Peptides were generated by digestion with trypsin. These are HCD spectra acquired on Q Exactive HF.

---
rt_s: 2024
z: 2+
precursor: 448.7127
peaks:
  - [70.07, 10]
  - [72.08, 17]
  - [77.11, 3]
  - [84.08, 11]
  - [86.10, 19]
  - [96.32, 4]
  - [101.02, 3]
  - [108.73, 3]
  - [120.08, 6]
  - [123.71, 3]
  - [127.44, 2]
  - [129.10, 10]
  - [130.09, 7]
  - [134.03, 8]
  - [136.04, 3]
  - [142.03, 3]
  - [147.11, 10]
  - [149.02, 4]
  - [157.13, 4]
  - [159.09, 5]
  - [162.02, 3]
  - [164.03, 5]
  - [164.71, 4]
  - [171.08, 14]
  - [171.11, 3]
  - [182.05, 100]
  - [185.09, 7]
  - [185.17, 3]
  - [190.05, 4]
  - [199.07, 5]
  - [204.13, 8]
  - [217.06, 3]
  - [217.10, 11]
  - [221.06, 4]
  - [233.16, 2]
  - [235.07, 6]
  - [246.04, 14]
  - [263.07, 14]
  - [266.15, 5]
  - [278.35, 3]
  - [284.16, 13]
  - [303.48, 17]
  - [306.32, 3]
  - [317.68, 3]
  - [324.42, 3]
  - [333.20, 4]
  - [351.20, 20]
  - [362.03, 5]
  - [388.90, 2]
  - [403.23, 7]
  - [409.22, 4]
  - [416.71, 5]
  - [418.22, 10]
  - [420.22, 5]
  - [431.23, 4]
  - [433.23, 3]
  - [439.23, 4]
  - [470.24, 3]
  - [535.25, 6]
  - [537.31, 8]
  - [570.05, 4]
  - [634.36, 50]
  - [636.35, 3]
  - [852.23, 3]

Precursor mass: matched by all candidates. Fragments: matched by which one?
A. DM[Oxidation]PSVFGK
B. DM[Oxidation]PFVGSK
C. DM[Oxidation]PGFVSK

A (DM[Oxidation]PSVFGK). Matching the b and y ions to the spectrum gives 7 for A, 5 for B and 5 for C.

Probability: 99%
Annotation: 70.07 (immonium P), 72.08 (immonium V), 84.08 (immonium K-NH3), 120.08 (immonium F), 129.10 (y1-H2O), 130.09 (y1-NH3), 147.11 (y1), 199.07 (b2-CH4SO), 204.13 (y2), 235.07 (a2), 263.07 (b2), 266.15 (int. PSV-H2O), 284.16 (int. PSV), 317.68 (y6²⁺), 333.20 (y3-H2O), 351.20 (y3), 416.71 (prec-CH4SO²⁺), 431.23 (int. PSVF), 537.31 (y5), 634.36 (y6)